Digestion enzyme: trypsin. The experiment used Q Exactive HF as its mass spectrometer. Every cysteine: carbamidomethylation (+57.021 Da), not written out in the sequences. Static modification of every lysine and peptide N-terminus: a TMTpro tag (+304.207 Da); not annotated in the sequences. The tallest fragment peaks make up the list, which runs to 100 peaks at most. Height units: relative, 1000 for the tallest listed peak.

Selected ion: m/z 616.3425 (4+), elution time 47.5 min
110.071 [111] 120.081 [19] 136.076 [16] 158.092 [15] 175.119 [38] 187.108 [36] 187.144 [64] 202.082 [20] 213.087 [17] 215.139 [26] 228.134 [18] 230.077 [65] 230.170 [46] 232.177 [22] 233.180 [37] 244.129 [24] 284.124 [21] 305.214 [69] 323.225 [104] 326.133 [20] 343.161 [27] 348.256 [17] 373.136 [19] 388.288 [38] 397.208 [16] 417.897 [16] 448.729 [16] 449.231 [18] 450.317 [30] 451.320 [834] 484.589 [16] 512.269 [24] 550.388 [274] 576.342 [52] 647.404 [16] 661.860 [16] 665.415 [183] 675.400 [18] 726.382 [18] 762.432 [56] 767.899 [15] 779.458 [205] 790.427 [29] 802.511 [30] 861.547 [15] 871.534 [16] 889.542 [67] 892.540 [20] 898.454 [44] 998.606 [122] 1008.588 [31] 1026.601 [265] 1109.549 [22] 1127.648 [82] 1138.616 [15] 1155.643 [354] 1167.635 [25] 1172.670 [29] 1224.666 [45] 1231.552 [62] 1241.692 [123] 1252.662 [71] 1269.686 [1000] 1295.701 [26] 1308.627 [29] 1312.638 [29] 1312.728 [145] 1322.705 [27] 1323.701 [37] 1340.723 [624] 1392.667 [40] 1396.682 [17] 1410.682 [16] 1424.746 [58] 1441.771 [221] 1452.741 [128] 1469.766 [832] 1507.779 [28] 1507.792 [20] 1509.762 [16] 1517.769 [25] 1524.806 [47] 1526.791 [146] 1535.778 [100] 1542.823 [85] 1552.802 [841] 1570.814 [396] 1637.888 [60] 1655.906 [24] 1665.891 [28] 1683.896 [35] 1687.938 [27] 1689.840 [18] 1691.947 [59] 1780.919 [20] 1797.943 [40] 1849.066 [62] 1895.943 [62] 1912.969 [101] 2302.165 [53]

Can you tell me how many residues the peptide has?
It has 16 residues.

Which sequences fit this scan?
* RDLLSHENAETLNDVK 0.99

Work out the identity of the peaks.
110.071 (immonium H), 187.144 (TL-CO internal), 202.082 (ND-CO internal), 215.139 (TL internal), 228.134 (LN internal), 230.077 (ND internal), 305.214 (whole tag), 343.161 (LND internal), 451.320 (y1), 550.388 (y2), 576.342 (b2), 647.404 (y3-H2O), 661.860 (b9-H2O++), 665.415 (y3), 726.382 (b10-H2O++), 762.432 (y4-NH3), 779.458 (y4), 802.511 (b4), 861.547 (a5), 871.534 (b5-H2O), 889.542 (b5), 892.540 (y5), 998.606 (a6), 1008.588 (b6-H2O), 1026.601 (b6), 1127.648 (a7), 1138.616 (b7-NH3), 1155.643 (b7), 1241.692 (a8), 1252.662 (b8-NH3), 1269.686 (b8), 1312.728 (a9), 1322.705 (b9-H2O), 1323.701 (b9-NH3), 1340.723 (b9), 1441.771 (a10), 1452.741 (b10-NH3), 1469.766 (b10), 1542.823 (a11), 1552.802 (b11-H2O), 1570.814 (b11), 1655.906 (a12), 1665.891 (b12-H2O), 1683.896 (b12), 1780.919 (b13-NH3), 1797.943 (b13), 1895.943 (b14-NH3), 1912.969 (b14)

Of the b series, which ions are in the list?
b2, b4, b5, b6, b7, b8, b9, b10, b11, b12, b13 and b14.

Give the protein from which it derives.
Calcium uniporter protein (Mcu, A6K3V1), residues 164 to 179.